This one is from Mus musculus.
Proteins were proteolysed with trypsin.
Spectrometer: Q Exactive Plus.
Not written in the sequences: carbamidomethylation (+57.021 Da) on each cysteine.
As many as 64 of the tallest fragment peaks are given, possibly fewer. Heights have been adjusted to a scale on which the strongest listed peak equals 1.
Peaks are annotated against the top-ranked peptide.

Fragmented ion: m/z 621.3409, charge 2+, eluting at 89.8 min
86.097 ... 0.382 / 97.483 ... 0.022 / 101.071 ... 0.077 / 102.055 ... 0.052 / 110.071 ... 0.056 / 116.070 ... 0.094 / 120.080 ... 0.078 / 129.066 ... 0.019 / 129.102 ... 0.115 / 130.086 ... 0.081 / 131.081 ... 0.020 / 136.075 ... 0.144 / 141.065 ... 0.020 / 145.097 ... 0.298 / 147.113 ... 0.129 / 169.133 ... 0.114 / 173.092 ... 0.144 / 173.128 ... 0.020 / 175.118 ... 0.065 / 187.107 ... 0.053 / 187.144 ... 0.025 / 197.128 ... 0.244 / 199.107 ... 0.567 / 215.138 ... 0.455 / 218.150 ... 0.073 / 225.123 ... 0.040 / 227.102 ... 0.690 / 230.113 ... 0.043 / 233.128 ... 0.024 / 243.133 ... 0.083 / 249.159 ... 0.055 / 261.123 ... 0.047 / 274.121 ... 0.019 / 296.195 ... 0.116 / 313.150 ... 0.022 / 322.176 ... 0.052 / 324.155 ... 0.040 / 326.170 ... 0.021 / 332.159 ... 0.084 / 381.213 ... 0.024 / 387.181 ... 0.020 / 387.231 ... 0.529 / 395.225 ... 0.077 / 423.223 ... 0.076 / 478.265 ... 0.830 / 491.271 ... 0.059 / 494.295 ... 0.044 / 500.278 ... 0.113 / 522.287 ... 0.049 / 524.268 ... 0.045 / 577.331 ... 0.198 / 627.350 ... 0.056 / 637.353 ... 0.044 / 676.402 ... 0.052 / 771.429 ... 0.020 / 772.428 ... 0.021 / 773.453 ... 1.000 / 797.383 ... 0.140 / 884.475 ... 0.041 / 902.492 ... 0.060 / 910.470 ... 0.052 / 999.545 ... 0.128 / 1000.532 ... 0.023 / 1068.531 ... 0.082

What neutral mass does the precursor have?
Subtract 1.00728 from the m/z and multiply the result by 2: 1240.667 Da.

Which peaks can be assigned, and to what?
y(1) (147.113); y(2) (218.150); y(3) (381.213); y(4) (478.265); y(5) (577.331); y(6) (676.402); y(7) (773.453); y(7)(2+) (387.231); y(8) (902.492); y(9) (999.545); y(9)(2+) (500.278); b(2) (243.133); y(1)-H2O (129.102); y(1)-NH3 (130.086); y(9)-H2O(2+) (491.271); b(2)-H2O (225.123); b(3)-H2O (322.176); a(1) (102.055); a(2) (215.138); internal PV-CO (169.133); internal PV (197.128); internal PE-CO (199.107); internal PE (227.102); internal PY-CO (233.128); internal PY (261.123); internal PVV (296.195); internal PEP (324.155); internal EPV (326.170); internal PYA (332.159); internal PEPV (423.223); internal PEPVV (522.287); internal PVVPYA (627.350); imm(L/I) (86.097); imm(Y) (136.075)

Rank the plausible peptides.
ELPEPVVPYAK, confident
Probably co-isolated: TAGTICLETFK, charge 2, m/z 620.82; its peaks: b(2) (173.092); b(3) (230.113); y(3) (395.225); y(4) (524.268); y(5) (637.353); y(6) (797.383); y(7) (910.470); y(9) (1068.531)